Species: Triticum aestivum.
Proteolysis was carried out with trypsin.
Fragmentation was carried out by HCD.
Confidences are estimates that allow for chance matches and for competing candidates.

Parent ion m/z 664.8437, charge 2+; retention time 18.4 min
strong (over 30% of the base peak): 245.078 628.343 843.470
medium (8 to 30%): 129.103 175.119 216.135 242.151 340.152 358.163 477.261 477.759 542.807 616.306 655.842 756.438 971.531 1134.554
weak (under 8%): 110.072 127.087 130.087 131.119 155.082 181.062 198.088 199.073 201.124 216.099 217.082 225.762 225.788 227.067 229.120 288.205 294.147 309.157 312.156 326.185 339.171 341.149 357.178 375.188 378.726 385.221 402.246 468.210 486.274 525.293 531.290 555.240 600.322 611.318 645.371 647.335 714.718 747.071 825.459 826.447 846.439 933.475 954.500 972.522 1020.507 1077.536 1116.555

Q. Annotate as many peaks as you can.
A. y1 at 175.119 | int QS-H2O at 198.088 | int DL-CO at 201.124 | int QS at 216.099 | int SK at 216.135 | a2 at 217.082 | b2-H2O at 227.067 | int DL at 229.120 | int LQ at 242.151 | b2 at 245.078 | y2 at 288.205 | b3-H2O at 340.152 | int PEN at 341.149 | int DLQ at 357.178 | b3 at 358.163 | y6 2+ at 378.726 | y3-NH3 at 385.221 | y3 at 402.246 | b4-H2O at 468.210 | y8-H2O 2+ at 477.261 | y8-NH3 2+ at 477.759 | y8 2+ at 486.274 | y4 at 531.290 | y9 2+ at 542.807 | b5-H2O at 555.240 | y10 2+ at 600.322 | y5-NH3 at 611.318 | y5 at 628.343 | parent-H2O 2+ at 655.842 | y6 at 756.438 | y7-H2O at 825.459 | y7-NH3 at 826.447 | y7 at 843.470 | y8-NH3 at 954.500 | y8 at 971.531

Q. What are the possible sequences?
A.
1. EDLQSKPENIR (0.99)